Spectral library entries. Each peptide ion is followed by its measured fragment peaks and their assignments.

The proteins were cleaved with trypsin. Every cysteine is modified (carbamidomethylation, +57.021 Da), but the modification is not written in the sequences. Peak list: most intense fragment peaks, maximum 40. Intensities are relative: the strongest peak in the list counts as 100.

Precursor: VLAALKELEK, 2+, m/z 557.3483
(84.081, 20) [immonium K-NH3], (86.097, 94) [immonium L/I], (101.071, 10), (102.055, 9) [immonium E], (110.071, 27), (115.087, 11), (116.071, 35), (120.081, 15)
(129.102, 50) [y1-H2O+], (130.086, 15) [y1-NH3+], (136.076, 36), (141.102, 8), (147.113, 32) [y1+], (157.134, 11) [internal LA-CO], (173.128, 8), (175.119, 13)
(185.128, 9) [internal LA], (185.165, 100) [a2+], (213.160, 61) [b2+], (230.097, 8), (249.159, 9), (258.089, 11), (270.126, 9), (284.196, 15) [b3+]
(301.129, 19), (355.234, 8) [b4+], (371.238, 8), (415.752, 10) [y7++], (451.271, 45) [y8++], (499.154, 16), (507.815, 36) [y9++], (516.220, 30)
(577.203, 12), (586.368, 9), (590.211, 19), (646.377, 14) [y5+], (749.438, 11), (759.460, 17) [y6+], (830.497, 21) [y7+], (901.535, 70) [y8+]
Posterior probability: 0.99

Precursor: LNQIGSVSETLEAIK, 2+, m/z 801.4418
(120.080, 9), (129.102, 11) [y1-H2O+], (136.076, 12), (147.113, 10) [y1+], (197.128, 7), (199.180, 9), (214.155, 18), (227.174, 8)
(228.134, 29) [b2+], (229.155, 18), (243.109, 19) [internal NQ], (286.177, 12), (300.171, 9), (331.233, 10) [y3+], (339.165, 13) [b3-NH3+], (356.193, 78) [b3+]
(407.229, 11), (424.253, 8), (460.275, 10) [y4+], (469.278, 10) [b4+], (483.253, 7), (484.242, 9), (501.264, 9), (514.275, 16)
(585.312, 9), (674.415, 8) [y6+], (678.874, 14) [y13-H2O++], (698.401, 8), (783.405, 9), (792.383, 12), (829.431, 10), (890.482, 41) [y8+]
(900.476, 14), (989.555, 15) [y9+], (1022.553, 7), (1076.587, 16) [y10+], (1077.572, 7), (1133.604, 100) [y11+], (1246.686, 33) [y12+], (1360.643, 8)
Posterior probability: 0.99

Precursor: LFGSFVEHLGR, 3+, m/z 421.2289
(110.072, 6) [immonium H], (120.081, 100) [immonium F], (129.102, 22), (130.065, 6), (130.086, 7), (136.076, 22), (143.118, 12), (147.113, 14)
(157.133, 12), (173.129, 11), (175.071, 7), (175.119, 12) [y1+], (185.164, 9), (201.123, 14), (207.113, 5), (219.149, 6)
(226.154, 6), (232.141, 12) [y2+], (233.165, 34) [a2+], (241.645, 6) [y4++], (244.165, 31), (274.118, 17) [internal FGS-H2O], (292.130, 9) [internal FGS], (302.310, 15)
(329.679, 8), (345.225, 11) [y3+], (355.701, 8) [y6++], (388.736, 6), (429.234, 8) [y7++], (462.270, 10), (482.285, 18) [y4+], (501.261, 16) [y9++]
(516.292, 6), (574.797, 6) [y10++], (587.274, 9), (611.327, 30) [y5+], (658.431, 10), (686.342, 14), (710.396, 19) [y6+], (857.457, 6) [y7+]
Posterior probability: 0.99

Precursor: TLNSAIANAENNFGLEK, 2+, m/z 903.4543
(129.102, 6) [y1-H2O+], (136.075, 6), (187.144, 16) [a2+], (202.083, 8) [internal NS], (215.139, 12) [b2+], (232.140, 9), (261.158, 5), (262.118, 15) [internal NF]
(273.118, 7) [internal NSA], (329.182, 5) [b3+], (334.140, 5), (355.198, 6), (446.261, 8) [y4+], (448.181, 17), (451.228, 6), (469.241, 13) [b5-H2O+]
(470.230, 5), (487.251, 9) [b5+], (502.229, 10), (519.256, 6), (530.224, 5), (547.250, 17), (563.242, 5), (593.330, 7) [y5+]
(630.806, 9), (707.371, 5) [y6+], (821.413, 7) [y7+], (935.440, 16), (950.459, 11) [y8+], (1021.492, 12) [y9+], (1050.470, 9), (1135.540, 19) [y10+]
(1175.600, 6), (1189.539, 5) [y11-NH3+], (1206.574, 42) [y11+], (1242.591, 8), (1260.605, 100), (1319.660, 19) [y12+], (1390.692, 6) [y13+], (1477.723, 5) [y14+]
Posterior probability: 0.99

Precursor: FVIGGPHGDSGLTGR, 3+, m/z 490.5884
(104.053, 47), (110.071, 10) [immonium H], (120.081, 96) [immonium F], (129.102, 21), (136.076, 44), (145.097, 46), (146.063, 15), (157.133, 10)
(173.092, 50), (173.128, 18), (175.119, 19) [y1+], (185.165, 21), (191.085, 30), (204.134, 12), (219.081, 16), (219.149, 88) [a2+]
(228.133, 9) [internal IGG], (247.144, 21) [b2+], (279.097, 9), (317.218, 14), (416.264, 13), (450.221, 15) [y9++], (487.261, 19), (498.745, 11) [y10++]
(527.254, 23) [y11++], (545.327, 10), (555.767, 52) [y12++], (579.323, 26), (588.310, 21), (590.323, 13) [y6+], (612.309, 100) [y13++], (661.840, 10) [y14++]
(676.363, 13), (693.368, 44), (762.374, 27) [y8+], (763.396, 45), (767.389, 10), (806.451, 41), (850.434, 57), (899.431, 12) [y9+]
Posterior probability: 0.99